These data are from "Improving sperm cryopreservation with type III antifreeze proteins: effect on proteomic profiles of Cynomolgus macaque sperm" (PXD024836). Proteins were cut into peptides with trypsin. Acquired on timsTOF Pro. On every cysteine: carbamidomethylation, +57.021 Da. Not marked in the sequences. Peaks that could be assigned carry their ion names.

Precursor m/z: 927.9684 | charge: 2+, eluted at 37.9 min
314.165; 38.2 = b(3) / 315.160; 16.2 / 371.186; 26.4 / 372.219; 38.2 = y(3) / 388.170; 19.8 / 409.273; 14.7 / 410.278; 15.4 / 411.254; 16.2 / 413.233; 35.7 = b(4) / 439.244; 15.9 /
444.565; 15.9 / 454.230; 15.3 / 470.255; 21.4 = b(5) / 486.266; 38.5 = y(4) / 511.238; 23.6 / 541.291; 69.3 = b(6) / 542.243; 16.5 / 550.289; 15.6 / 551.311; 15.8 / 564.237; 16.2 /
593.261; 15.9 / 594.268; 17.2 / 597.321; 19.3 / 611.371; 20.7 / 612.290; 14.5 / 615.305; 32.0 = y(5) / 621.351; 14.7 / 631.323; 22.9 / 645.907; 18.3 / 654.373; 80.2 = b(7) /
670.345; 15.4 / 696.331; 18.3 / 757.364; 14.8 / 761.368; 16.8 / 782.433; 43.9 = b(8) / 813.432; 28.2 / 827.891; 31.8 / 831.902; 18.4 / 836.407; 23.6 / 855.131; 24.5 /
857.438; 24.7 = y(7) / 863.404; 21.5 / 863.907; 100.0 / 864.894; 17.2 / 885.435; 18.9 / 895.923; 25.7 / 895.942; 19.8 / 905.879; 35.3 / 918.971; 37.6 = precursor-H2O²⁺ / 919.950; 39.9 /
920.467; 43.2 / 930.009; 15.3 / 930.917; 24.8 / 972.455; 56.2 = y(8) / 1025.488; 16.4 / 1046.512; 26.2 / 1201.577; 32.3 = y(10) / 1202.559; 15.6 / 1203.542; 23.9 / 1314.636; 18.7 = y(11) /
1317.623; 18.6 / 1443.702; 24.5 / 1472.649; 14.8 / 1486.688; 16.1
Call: LAEVGAIQTDLEENPQK
Confidence: very strong
Mods: none | Molecular formula: C79H131N21O30 | Mass error: -8.0 ppm | Matched intensity: 34% | Bond coverage: 11 of 16 | Measured neutral mass: 1853.922 Da